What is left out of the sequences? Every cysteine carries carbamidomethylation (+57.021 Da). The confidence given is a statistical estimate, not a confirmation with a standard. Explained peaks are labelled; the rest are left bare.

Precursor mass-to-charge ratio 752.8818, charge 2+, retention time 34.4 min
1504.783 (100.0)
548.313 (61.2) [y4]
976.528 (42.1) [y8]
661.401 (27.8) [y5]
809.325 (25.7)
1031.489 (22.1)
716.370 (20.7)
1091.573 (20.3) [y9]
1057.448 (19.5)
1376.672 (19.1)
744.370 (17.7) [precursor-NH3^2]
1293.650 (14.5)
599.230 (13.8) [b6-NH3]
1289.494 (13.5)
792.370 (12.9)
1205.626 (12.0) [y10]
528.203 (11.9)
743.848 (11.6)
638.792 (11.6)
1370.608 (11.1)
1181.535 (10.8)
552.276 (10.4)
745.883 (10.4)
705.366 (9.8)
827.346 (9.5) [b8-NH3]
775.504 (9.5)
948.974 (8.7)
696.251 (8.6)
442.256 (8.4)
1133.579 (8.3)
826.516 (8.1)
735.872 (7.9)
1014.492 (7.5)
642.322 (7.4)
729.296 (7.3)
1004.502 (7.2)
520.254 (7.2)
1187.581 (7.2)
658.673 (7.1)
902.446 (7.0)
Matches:
* GIENDSDILPYLR: highly likely
Modified residues: none
Cleavages seen: 5 of 12
Source protein: Fumarylacetoacetase (PDIGIT_LOCUS1155, A0A9W4XPR8)
Position in protein: 289-301
Protein's organism: Periconia digitata
Measured neutral mass: 1503.749 Da

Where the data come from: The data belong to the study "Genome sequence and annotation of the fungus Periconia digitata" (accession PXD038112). The sample under study is from Periconia digitata. enzyme=trypsin. Analysis was carried out on timsTOF Pro.